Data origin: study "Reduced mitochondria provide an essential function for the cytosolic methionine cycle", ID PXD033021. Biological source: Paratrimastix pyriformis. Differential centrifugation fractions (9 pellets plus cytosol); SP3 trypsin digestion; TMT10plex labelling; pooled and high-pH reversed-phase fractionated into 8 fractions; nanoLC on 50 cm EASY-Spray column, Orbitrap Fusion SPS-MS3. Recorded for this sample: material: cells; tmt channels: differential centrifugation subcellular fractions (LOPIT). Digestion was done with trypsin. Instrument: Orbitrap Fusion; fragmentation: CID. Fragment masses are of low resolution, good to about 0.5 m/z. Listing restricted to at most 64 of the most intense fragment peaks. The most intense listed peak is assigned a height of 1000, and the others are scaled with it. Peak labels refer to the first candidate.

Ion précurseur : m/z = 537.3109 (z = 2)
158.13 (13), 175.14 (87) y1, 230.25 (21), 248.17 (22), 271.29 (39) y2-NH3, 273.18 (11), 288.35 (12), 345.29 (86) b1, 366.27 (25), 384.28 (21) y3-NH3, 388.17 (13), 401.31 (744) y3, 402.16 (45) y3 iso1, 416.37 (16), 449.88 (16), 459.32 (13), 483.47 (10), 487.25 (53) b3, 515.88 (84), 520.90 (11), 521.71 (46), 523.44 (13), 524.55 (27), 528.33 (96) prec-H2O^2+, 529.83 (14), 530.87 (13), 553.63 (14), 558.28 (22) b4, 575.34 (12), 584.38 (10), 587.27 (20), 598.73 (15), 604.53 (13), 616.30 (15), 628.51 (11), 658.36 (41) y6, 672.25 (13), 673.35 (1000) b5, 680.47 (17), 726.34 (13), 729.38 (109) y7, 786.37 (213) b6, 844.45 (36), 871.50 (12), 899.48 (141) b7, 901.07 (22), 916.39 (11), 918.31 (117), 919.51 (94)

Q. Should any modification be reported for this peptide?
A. Yes. On the peptide: a TMT 6/10/11-plex tag on the N-terminus.

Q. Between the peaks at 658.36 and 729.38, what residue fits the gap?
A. The observed gap, 71.02, agrees with the residue mass of alanine (A), 71.04.

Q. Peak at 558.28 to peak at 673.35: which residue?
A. Measured gap 115.07 versus residue mass 115.03: a match to aspartate (D).

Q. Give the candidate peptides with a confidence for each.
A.
1. (tmt)-DAAADLLR (99%)

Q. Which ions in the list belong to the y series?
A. y1, y3, y6 and y7.

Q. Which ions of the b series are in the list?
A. b1, b3, b4, b5, b6 and b7.

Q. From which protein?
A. ATP-dependent RNA helicase TDRD9 (PAPYR_10848, A0ABQ8U524), residues 1008 to 1015.